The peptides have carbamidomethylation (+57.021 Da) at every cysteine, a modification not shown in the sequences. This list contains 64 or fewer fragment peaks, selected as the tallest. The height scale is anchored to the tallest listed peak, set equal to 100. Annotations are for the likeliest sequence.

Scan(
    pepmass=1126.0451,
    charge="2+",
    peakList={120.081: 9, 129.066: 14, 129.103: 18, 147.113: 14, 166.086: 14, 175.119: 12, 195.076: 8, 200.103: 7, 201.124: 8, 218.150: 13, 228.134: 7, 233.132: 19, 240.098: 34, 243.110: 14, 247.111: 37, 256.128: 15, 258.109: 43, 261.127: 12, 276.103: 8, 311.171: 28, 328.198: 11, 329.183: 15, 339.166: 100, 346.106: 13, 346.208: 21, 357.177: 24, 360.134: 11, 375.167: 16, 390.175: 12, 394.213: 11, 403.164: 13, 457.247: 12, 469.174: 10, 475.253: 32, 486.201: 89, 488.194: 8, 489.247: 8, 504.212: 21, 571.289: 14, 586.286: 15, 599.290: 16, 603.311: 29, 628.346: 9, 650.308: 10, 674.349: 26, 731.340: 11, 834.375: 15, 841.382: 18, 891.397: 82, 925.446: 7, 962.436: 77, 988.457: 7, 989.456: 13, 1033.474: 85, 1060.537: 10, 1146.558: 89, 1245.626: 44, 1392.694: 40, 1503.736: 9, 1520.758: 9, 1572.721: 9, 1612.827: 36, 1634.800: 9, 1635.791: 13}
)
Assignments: y1 = 147.113, y2 = 218.150, y3 = 346.208, y4 = 475.253, y5 = 603.311, y6 = 674.349, y7 = 834.375, y8 = 891.397, y9 = 962.436, y10 = 1033.474, y11 = 1146.558, y12 = 1245.626, y13 = 1392.694, y14 = 1520.758, y15 = 1634.800, b2 = 258.109, b3 = 357.177, b4 = 504.212, b6 = 731.340, y1-18 = 129.103, y2-17 = 201.124, y3-18 = 328.198, y5-17 = 586.286, y14-17 = 1503.736, b2-18 = 240.098, b3-18 = 339.166, b4-18 = 486.201, b5-18 = 599.290, b7-18 = 841.382, b8-18 = 988.457, a3 = 329.183, internal AG = 129.066, internal AQ = 200.103, internal QV = 228.134, internal M(ox)I-28 = 233.132, internal NQ = 243.110, internal VM(ox) = 247.111, internal M(ox)I = 261.127, internal CAQ = 360.134, internal QVM(ox) = 375.167, internal NQF = 390.175, internal NQFV = 489.247, Imm-F = 120.081, y15 iso1 = 1635.791
Best hit: EQVM(ox)INQFVLAAGCAQEQAK - confident
Modifications: oxidation on M4
Formula: C95H155N27O32S2
Theoretical neutral mass: 2250.0773 Da
Error: -0.7 ppm
Cleavages seen: 18 of 19

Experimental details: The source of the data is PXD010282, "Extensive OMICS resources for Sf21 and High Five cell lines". Species in the dataset: Spodoptera frugiperda and Trichoplusia ni. Sample details: strain: Sf21; material: cells; extract: tryptic peptides, high pH reversed-phase prefractionated; method: MaxQuant Andromeda peak list, HCD FTMS. The proteins had been digested by trypsin. Fragment m/z values are singly charged equivalents where a charge could be assigned, and as recorded otherwise.